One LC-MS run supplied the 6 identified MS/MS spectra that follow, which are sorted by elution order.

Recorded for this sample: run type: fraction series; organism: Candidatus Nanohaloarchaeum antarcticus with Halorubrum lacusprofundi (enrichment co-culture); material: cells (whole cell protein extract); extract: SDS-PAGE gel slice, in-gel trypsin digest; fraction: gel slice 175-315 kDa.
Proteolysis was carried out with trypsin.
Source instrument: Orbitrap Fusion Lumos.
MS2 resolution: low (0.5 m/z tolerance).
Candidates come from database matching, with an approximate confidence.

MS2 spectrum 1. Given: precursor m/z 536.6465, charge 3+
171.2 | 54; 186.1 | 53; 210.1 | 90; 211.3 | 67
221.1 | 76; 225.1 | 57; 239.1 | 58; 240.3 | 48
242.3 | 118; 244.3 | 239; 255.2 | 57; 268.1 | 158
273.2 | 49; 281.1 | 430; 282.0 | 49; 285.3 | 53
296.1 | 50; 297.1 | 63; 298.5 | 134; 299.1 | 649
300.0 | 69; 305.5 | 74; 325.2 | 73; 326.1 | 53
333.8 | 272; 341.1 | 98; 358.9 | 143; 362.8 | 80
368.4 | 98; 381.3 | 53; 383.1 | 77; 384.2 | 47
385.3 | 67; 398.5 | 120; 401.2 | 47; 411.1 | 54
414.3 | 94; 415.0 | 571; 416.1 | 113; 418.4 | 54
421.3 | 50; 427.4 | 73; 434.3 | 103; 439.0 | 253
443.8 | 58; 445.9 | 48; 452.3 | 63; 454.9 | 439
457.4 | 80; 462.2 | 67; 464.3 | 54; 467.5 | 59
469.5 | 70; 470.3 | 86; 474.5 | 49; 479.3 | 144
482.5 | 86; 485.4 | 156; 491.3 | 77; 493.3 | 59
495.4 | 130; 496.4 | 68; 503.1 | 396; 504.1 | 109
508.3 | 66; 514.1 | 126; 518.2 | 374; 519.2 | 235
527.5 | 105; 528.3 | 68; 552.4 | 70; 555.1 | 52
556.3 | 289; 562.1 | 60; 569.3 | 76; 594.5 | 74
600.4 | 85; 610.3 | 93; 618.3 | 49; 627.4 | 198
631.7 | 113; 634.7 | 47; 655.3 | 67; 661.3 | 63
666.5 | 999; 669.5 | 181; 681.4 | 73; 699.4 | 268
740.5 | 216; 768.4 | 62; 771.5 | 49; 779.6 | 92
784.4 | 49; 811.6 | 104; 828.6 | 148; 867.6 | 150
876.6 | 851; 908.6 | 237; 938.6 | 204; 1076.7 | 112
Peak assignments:
| m/z | ion |
|---|---|
| 244.3 | y2 +PK |
| 414.3 | y4 +GI |
| 485.4 | y5 +A |
| 556.3 | y6 +A |
| 669.5 | y7 +L |
| 740.5 | y8 +A |
| 811.6 | y9 +A |
| 908.6 | y10 +P |
| 454.9 | y10(2+) |
| 171.2 | b2 +VA |
| 699.4 | b8 |
| 867.6 | b10 +PA |
| 434.3 | b10(2+) |
| 938.6 | b11 +A |
| 1076.7 | y13-NH3 |
| 610.3 | b7-H2O |
| 681.4 | b8-H2O |
| 600.4 | a7 |
Top hit: VALETGGAPAALAAGIPK selected as M+1, secure, 99%
Elemental formula: C72H123N19O22 | Share of listed intensity explained: 23% | Residues whose order the peaks leave open: V1-A2, L3-A8, G15-I16, P17-K18

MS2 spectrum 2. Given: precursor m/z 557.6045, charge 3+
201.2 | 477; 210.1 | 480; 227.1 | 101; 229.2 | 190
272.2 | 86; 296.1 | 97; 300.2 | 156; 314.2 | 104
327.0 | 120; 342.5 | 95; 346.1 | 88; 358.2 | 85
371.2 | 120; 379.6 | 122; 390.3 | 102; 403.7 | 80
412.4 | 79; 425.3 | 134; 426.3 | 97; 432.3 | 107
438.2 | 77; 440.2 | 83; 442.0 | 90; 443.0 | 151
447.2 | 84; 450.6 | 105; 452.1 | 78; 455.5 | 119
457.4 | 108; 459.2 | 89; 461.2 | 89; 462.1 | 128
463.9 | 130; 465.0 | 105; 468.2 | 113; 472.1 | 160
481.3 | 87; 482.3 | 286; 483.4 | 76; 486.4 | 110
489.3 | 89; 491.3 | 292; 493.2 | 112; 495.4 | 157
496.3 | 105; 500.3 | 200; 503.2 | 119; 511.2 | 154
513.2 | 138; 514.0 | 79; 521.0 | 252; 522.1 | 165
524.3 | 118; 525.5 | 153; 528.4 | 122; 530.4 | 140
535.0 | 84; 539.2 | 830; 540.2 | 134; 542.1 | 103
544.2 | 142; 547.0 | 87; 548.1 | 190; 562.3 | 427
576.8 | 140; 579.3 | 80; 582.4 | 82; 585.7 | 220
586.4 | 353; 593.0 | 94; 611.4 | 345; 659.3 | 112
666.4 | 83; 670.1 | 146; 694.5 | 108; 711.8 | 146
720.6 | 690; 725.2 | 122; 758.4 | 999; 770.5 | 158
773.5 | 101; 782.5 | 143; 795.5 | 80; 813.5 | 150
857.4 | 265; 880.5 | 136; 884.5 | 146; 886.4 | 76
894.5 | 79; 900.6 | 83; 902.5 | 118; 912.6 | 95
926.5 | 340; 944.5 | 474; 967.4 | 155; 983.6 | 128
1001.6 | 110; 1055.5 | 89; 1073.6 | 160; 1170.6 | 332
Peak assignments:
| m/z | ion |
|---|---|
| 482.3 | y4 |
| 611.4 | y5 +E |
| 758.4 | y6 +F |
| 857.4 | y7 +V |
| 944.5 | y8 +S |
| 1073.6 | y9 +E |
| 1170.6 | y10 +P |
| 229.2 | b2 +DI |
| 300.2 | b3 +A |
| 371.2 | b4 +A |
| 500.3 | b5 +E |
| 813.5 | b8 +PES |
| 912.6 | b9 +V |
| 530.4 | b10(2+) +F |
| 579.3 | b6-H2O |
| 894.5 | b9-H2O |
| 201.2 | a2 |
| 483.4 | y4 isotope |
Top hit: DIAAEPESVFEYTAK selected as M+1, secure, 99%
Elemental formula: C75H112N16O27 | Share of listed intensity explained: 28% | Residues whose order the peaks leave open: D1-I2, Y12-K15

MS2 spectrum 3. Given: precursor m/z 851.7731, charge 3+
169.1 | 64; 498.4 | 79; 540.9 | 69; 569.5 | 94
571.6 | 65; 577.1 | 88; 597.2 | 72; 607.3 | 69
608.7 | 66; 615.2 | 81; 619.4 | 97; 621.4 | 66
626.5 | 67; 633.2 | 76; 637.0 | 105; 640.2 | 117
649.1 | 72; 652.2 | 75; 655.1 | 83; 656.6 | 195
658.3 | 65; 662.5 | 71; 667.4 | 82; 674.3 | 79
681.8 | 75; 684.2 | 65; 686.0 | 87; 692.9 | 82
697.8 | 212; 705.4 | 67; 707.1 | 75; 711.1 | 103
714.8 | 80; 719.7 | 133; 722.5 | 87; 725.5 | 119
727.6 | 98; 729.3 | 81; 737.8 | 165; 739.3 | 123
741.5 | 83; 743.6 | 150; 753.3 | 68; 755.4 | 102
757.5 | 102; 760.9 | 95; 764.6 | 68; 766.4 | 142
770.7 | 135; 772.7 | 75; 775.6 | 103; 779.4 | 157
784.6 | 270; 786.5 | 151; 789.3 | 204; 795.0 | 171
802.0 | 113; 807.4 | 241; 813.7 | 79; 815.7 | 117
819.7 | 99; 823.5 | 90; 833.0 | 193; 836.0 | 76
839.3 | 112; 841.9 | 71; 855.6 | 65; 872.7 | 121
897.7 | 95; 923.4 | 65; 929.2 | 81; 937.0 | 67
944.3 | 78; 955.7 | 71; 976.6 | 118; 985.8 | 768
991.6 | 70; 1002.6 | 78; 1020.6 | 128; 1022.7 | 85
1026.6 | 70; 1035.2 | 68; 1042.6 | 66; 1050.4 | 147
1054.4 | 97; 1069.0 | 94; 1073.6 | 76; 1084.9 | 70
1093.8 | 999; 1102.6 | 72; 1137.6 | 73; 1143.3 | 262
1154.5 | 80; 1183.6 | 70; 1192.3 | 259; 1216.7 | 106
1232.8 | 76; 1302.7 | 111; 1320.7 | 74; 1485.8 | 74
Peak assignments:
| m/z | ion |
|---|---|
| 498.4 | y4 |
| 569.5 | y5 +A |
| 656.6 | y6 +S |
| 784.6 | y7 +Q |
| 897.7 | y8 +I |
| 1026.6 | y9 +E |
| 872.7 | y15(2+) |
| 937.0 | y16(2+) +E |
| 985.8 | y17(2+) +P |
| 1050.4 | y18(2+) +E |
| 1093.8 | y19(2+) +S |
| 1143.3 | y20(2+) +V |
| 795.0 | y21(3+) +P |
| 766.4 | y7-H2O |
| 976.6 | y17-H2O(2+) |
| 662.5 | b7-H2O |
Top hit: VAPVSEPEAREMTEEIQSAPLLR selected as M+1, secure, 99%
Elemental formula: C109H182N30O38S | Share of listed intensity explained: 31% | Residues whose order the peaks leave open: V1-A2, A9-E14, P20-R23

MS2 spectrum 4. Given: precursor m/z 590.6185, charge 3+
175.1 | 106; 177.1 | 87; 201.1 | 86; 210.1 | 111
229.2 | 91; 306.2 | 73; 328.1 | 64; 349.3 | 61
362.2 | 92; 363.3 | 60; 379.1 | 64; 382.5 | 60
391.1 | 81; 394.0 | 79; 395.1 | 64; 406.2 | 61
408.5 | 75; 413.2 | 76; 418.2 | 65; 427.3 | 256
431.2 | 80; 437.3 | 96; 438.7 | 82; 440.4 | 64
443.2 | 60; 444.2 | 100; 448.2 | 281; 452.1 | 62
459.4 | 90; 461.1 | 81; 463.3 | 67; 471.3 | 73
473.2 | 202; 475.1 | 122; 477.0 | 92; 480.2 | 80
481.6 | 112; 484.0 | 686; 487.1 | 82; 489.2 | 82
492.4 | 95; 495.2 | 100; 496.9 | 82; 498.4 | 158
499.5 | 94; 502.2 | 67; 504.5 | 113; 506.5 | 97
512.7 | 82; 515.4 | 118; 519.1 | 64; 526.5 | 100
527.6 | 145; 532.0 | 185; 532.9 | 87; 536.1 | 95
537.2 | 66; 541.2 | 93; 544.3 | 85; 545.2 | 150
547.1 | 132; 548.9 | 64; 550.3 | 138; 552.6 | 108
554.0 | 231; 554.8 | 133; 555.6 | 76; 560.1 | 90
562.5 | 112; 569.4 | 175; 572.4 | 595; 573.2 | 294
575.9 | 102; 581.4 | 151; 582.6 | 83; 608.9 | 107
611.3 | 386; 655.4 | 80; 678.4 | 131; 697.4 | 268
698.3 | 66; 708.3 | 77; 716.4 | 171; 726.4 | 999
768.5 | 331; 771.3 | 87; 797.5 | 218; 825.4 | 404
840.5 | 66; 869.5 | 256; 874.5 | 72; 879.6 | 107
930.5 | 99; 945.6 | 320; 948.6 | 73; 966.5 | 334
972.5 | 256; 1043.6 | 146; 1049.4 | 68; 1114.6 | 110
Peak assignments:
| m/z | ion |
|---|---|
| 175.1 | y1 +R |
| 448.2 | y4 +GSE |
| 611.3 | y5 +Y |
| 306.2 | y5(2+) |
| 726.4 | y6 +D |
| 825.4 | y7 +V |
| 972.5 | y8 +F |
| 487.1 | y8(2+) |
| 1114.6 | y10 +AA |
| 229.2 | b2 +VE |
| 655.4 | b6 |
| 797.5 | b8 +AA |
| 431.2 | y4-NH3 |
| 548.9 | y10-H2O(2+) |
| 201.1 | a2 |
| 1043.6 | b10 or y9 |
Top hit: VEPSLEAAFVDYGSER selected as M+1, secure, 99%
Elemental formula: C78H117N19O28 | Share of listed intensity explained: 25% | Residues whose order the peaks leave open: V1-E2, P3-E6, G13-E15

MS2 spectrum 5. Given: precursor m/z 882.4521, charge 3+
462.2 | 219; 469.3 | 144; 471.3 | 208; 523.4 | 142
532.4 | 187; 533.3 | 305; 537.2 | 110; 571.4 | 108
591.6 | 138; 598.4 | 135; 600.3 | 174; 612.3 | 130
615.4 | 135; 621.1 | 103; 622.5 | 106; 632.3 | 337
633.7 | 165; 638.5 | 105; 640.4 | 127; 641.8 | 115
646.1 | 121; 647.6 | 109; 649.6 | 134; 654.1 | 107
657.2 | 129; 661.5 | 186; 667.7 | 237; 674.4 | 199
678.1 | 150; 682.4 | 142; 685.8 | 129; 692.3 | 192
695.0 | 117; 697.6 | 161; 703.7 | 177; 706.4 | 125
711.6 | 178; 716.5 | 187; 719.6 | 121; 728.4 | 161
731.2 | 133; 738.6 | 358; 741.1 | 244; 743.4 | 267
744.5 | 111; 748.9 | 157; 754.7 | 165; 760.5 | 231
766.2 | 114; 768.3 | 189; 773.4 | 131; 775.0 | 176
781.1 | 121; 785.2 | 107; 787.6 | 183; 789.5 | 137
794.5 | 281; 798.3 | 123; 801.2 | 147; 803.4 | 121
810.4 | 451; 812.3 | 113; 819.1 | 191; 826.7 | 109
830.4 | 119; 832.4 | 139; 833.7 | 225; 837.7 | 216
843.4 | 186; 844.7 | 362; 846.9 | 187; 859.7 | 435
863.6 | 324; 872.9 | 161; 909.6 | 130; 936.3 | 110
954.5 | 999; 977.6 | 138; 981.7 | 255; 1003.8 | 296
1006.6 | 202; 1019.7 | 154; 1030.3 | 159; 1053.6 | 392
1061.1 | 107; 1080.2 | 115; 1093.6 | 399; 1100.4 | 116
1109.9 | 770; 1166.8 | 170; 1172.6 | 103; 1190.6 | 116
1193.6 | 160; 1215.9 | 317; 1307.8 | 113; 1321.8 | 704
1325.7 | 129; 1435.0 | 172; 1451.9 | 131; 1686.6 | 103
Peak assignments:
| m/z | ion |
|---|---|
| 462.2 | y5 |
| 533.3 | y6 +A |
| 632.3 | y7 +V |
| 760.5 | y8 +Q |
| 859.7 | y9 +V |
| 1006.6 | y10 +F |
| 1093.6 | y11 +S |
| 1307.8 | y13 +DV |
| 711.6 | b7 |
| 810.4 | b8 +V |
| 981.7 | b10 +GN |
| 743.4 | y8-NH3 |
| 1190.6 | b12-NH3 |
| 744.5 | y8-NH3 isotope |
Top hit: VAALLDQVGNPEEDVSFVQVAGSNGK selected as M+2, probable, 90%
Elemental formula: C114H183N31O41 | Share of listed intensity explained: 19% | Residues whose order the peaks leave open: V1-Q7, G9-N10, P11-E13, D14-V15, G22-K26

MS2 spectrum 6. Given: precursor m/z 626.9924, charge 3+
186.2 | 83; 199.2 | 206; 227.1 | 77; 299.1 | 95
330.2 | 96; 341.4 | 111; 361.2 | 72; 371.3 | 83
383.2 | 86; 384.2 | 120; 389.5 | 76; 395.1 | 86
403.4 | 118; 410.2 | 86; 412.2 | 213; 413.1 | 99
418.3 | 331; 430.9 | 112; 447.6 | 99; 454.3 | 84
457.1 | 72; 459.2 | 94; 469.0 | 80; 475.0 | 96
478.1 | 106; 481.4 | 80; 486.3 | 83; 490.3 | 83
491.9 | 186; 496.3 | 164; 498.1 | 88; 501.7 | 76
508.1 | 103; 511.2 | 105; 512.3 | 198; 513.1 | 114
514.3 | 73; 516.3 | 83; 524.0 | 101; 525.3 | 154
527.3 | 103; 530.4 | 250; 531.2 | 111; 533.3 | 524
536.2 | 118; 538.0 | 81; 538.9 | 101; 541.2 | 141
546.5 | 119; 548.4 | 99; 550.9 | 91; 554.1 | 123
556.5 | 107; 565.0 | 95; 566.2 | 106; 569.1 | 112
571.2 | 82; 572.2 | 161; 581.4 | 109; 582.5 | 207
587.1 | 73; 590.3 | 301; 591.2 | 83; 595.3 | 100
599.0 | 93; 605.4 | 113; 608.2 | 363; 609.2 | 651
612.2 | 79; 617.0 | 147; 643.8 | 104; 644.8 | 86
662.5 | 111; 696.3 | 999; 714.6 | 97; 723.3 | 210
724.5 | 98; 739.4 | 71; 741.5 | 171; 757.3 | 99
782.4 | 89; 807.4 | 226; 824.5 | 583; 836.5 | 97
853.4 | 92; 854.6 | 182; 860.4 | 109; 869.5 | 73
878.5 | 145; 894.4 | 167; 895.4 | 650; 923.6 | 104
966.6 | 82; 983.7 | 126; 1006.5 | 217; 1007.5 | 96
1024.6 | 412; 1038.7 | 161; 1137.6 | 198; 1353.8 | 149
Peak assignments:
| m/z | ion |
|---|---|
| 361.2 | y3 +SVR |
| 418.3 | y4 +G |
| 533.3 | y5 +D |
| 696.3 | y6 +Y |
| 824.5 | y7 +Q |
| 895.4 | y8 +A |
| 1024.6 | y9 +E |
| 1137.6 | y10 +L |
| 1353.8 | y12 +SE |
| 227.1 | b2 +LI |
| 412.2 | b4 +NA |
| 525.3 | b5 +L |
| 741.5 | b7 +SE |
| 854.6 | b8 +L |
| 983.7 | b9 +E |
| 807.4 | y7-NH3 |
| 595.3 | b6-NH3 |
| 836.5 | b8-H2O |
Top hit: LINALSELEAQYDGSVR selected as M+1, secure, 99%
Elemental formula: C81H132N22O29 | Share of listed intensity explained: 34% | Residues whose order the peaks leave open: N3-A4, S6-E7, S15-R17